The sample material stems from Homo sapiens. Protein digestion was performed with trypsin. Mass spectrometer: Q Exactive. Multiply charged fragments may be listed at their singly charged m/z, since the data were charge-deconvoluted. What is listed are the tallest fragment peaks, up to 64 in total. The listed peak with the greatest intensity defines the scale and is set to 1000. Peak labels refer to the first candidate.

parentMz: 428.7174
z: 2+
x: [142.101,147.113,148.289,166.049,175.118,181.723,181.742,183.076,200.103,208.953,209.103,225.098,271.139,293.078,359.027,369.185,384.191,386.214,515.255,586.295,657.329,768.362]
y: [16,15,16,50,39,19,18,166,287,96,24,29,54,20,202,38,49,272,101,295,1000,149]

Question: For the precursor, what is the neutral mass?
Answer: It is 855.420 Da, since (m/z − 1.00728) × 2 gives that value.

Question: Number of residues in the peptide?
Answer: It contains 8 residues.

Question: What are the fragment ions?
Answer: y1 +R at 175.12; y3 +PN at 386.21; y4 +E at 515.26; y5 +A at 586.30; y6 +A at 657.33; b2 +AQ at 200.10; b3 +A at 271.14; y3-NH3 at 369.19; y7-NH3 at 768.36; y7-H2O++ at 384.19; b2-NH3 at 183.08

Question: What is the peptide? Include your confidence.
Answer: AQAAEPNR - 99%

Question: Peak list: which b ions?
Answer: b2 and b3.

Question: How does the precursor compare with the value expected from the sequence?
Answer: The error is +0.4 ppm, given a calculated m/z of 428.7172.